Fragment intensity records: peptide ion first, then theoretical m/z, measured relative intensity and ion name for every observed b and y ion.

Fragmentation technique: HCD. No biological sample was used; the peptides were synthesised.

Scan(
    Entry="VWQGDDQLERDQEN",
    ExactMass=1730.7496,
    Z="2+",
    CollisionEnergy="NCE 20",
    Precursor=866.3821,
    peaks=[
    (133.06, 5, "y1"),
    (262.10, 14, "y2"),
    (286.15, 60, "b2"),
    (390.16, 7, "y3"),
    (414.21, 35, "b3"),
    (471.24, 6, "b4"),
    (505.19, 9, "y4"),
    (586.26, 8, "b5"),
    (661.29, 28, "y5"),
    (671.80, 4, "b11++"),
    (701.29, 9, "b6"),
    (723.81, 84, "y12++"),
    (735.83, 19, "b12++"),
    (790.33, 24, "y6"),
    (800.36, 100, "b13++"),
    (816.85, 33, "y13++"),
    (829.35, 9, "b7"),
    (903.42, 19, "y7"),
    (942.43, 13, "b8"),
    (1031.48, 10, "y8"),
    (1071.47, 11, "b9"),
    (1146.50, 13, "y9"),
    (1227.58, 14, "b10"),
    (1261.53, 10, "y10"),
    (1318.55, 64, "y11"),
    (1342.60, 11, "b11"),
    (1446.61, 25, "y12"),
    (1470.66, 17, "b12")
]
)

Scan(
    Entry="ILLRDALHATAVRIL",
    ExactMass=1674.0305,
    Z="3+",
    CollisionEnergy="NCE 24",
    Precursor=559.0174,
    peaks=[
    (132.10, 8, "y1"),
    (227.18, 4, "b2"),
    (245.19, 2, "y2"),
    (372.24, 2, "y7++"),
    (398.26, 2, "b7++"),
    (401.29, 2, "y3"),
    (440.77, 34, "y8++"),
    (466.79, 100, "b8++"),
    (500.36, 11, "y4"),
    (502.31, 70, "b9++"),
    (532.83, 17, "y10++"),
    (552.83, 27, "b10++"),
    (571.39, 20, "y5"),
    (588.35, 10, "b11++"),
    (590.35, 1, "y11++"),
    (611.39, 12, "b5"),
    (637.88, 3, "b12++"),
    (672.44, 51, "y6"),
    (682.42, 3, "b6"),
    (724.94, 7, "y13++"),
    (743.48, 51, "y7"),
    (781.48, 3, "y14++"),
    (795.51, 34, "b7"),
    (932.57, 2, "b8")
]
)

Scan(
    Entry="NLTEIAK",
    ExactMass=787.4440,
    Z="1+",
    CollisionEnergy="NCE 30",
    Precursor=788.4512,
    peaks=[
    (228.13, 19, "b2"),
    (331.23, 60, "y3"),
    (458.22, 100, "b4"),
    (561.32, 27, "y5"),
    (571.31, 66, "b5"),
    (642.35, 22, "b6")
]
)

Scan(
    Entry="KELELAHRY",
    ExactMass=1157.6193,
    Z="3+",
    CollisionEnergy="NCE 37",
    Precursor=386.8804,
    peaks=[
    (182.08, 3, "y1"),
    (238.12, 26, "y3++"),
    (258.14, 7, "b2"),
    (273.64, 7, "y4++"),
    (330.18, 5, "y5++"),
    (338.18, 25, "y2"),
    (371.23, 9, "b3"),
    (451.25, 2, "y7++"),
    (475.24, 75, "y3"),
    (500.27, 8, "b4"),
    (546.28, 100, "y4"),
    (613.36, 2, "b5"),
    (659.36, 47, "y5"),
    (788.40, 44, "y6"),
    (901.49, 3, "y7")
]
)

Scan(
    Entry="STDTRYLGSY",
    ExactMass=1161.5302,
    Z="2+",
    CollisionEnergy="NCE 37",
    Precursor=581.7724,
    peaks=[
    (182.08, 100, "y1"),
    (189.09, 23, "b2"),
    (269.11, 30, "y2"),
    (281.14, 1, "b5++"),
    (304.11, 2, "b3"),
    (326.13, 2, "y3"),
    (405.16, 3, "b4"),
    (439.22, 2, "y4"),
    (491.24, 2, "b9++"),
    (561.26, 31, "b5"),
    (602.28, 1, "y5"),
    (724.33, 18, "b6"),
    (758.38, 8, "y6"),
    (837.41, 13, "b7"),
    (859.43, 35, "y7"),
    (894.43, 22, "b8"),
    (974.46, 42, "y8"),
    (981.46, 9, "b9"),
    (1075.51, 2, "y9")
]
)

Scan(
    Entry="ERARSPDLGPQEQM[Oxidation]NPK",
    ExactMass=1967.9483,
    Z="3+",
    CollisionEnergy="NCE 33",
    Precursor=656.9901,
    peaks=[
    (147.11, 10, "y1"),
    (244.17, 65, "y2"),
    (257.15, 3, "b4++"),
    (286.15, 2, "b2"),
    (300.66, 6, "b5++"),
    (358.21, 11, "y3"),
    (406.70, 100, "b7++"),
    (463.25, 6, "b8++"),
    (491.76, 10, "b9++"),
    (494.23, 12, "y8++"),
    (505.24, 3, "y4"),
    (513.29, 1, "b4"),
    (522.74, 2, "y9++"),
    (540.28, 3, "b10++"),
    (604.31, 18, "b11++"),
    (633.30, 5, "y5"),
    (668.83, 36, "b12++"),
    (732.86, 27, "b13++"),
    (762.35, 4, "y6"),
    (806.38, 16, "b14++"),
    (806.89, 11, "y14++"),
    (812.40, 7, "b7"),
    (842.41, 4, "y15++"),
    (863.40, 38, "b15++"),
    (890.40, 2, "y7"),
    (920.46, 2, "y16++"),
    (925.48, 1, "b8"),
    (987.46, 5, "y8"),
    (1044.48, 5, "y9"),
    (1157.56, 11, "y10"),
    (1369.64, 2, "y12")
]
)

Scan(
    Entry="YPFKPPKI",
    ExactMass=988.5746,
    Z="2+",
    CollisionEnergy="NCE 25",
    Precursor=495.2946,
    peaks=[
    (132.10, 5, "y1"),
    (260.20, 2, "y2"),
    (261.12, 11, "b2"),
    (365.24, 3, "y6++"),
    (408.19, 3, "b3"),
    (413.76, 100, "y7++"),
    (429.75, 21, "b7++"),
    (454.30, 21, "y4"),
    (536.29, 3, "b4"),
    (582.40, 6, "y5"),
    (633.34, 1, "b5"),
    (729.47, 24, "y6"),
    (826.52, 15, "y7"),
    (858.49, 4, "b7")
]
)